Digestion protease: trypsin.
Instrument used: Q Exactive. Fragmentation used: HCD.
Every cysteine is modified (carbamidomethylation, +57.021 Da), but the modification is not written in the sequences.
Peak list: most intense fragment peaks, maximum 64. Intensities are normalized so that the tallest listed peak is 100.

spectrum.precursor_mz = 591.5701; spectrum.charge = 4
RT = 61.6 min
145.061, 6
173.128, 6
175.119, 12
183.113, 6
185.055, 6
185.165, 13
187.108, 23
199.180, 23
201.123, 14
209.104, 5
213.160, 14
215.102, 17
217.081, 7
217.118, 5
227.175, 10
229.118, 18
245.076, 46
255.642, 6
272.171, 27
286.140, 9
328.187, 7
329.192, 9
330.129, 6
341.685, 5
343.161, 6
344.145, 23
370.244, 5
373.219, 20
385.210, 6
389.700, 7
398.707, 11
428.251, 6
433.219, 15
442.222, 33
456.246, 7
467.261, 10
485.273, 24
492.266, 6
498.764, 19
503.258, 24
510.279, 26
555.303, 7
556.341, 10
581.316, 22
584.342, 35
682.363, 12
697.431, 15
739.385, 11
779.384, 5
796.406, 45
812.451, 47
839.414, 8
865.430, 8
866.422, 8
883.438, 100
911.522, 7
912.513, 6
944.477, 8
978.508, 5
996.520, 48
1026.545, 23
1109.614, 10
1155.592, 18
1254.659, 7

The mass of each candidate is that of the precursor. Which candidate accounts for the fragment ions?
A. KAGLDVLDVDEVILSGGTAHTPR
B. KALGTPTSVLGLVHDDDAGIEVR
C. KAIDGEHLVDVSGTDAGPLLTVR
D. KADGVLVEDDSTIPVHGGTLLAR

A (KAGLDVLDVDEVILSGGTAHTPR).

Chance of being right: 99%
Peak assignments:
145.06,internal SG
173.13,internal LS-CO
175.12,y1
183.11,b2-NH3
185.17,internal VL-CO
187.11,internal DV-CO
199.18,internal IL-CO
201.12,internal LS
209.10,internal AH
213.16,internal VL
215.10,internal DV
217.08,internal DE-CO
227.18,internal IL
229.12,internal LD
245.08,internal DE
255.64,y4(2+)
272.17,y2
286.14,internal GLD
328.19,internal LDV
330.13,internal DVD
341.69,y6(2+)
344.15,internal VDE
370.24,b4
373.22,y3
385.21,internal GLDV
389.70,y8-H2O(2+)
398.71,y8(2+)
433.22,y9-H2O(2+)
442.22,y9(2+)
467.26,b5-H2O
485.27,b5
492.27,y4-H2O
498.76,y10(2+)
510.28,y4
555.30,y11(2+)
556.34,a6
581.32,y5
584.34,b6
682.36,y6
697.43,b7
739.39,y7
779.38,y8-NH3
796.41,y8
812.45,b8
865.43,y9-H2O
883.44,y9
911.52,b9
978.51,y10-H2O
996.52,y10
1026.55,b10
1109.61,y11
1155.59,b11
1254.66,b12